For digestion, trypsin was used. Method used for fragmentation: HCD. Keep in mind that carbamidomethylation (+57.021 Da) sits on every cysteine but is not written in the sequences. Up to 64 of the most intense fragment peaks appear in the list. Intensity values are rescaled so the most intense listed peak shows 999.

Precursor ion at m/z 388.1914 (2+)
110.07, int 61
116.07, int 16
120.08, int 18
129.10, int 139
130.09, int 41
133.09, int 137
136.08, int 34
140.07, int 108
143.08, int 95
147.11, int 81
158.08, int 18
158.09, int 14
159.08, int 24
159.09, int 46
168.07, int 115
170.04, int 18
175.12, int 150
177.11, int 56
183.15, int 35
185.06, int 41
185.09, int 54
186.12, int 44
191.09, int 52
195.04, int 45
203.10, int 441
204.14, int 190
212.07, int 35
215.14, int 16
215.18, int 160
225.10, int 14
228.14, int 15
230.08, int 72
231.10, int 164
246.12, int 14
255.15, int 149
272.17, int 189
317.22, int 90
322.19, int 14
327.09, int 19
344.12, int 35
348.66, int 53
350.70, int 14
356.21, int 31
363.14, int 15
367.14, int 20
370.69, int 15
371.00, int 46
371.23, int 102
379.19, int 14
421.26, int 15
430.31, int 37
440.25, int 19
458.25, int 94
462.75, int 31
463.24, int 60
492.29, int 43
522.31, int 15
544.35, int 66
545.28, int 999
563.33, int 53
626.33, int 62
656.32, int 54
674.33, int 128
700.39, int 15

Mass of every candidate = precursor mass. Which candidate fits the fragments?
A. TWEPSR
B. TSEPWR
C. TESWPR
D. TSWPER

C (TESWPR). Matched b and y ions: 2 for A, 3 for B, 6 for C and 2 for D.

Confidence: 0.99
Peak assignments: 545.28: y(4) | 203.10: a(2) | 272.17: y(2) | 231.10: b(2) | 175.12: y(1) | 255.15: y(2)-NH3 | 674.33: y(5) | 458.25: y(3) | 656.32: y(5)-H2O | 159.09: Imm-W | 158.09: y(1)-NH3 | 379.19: precursor-H2O^2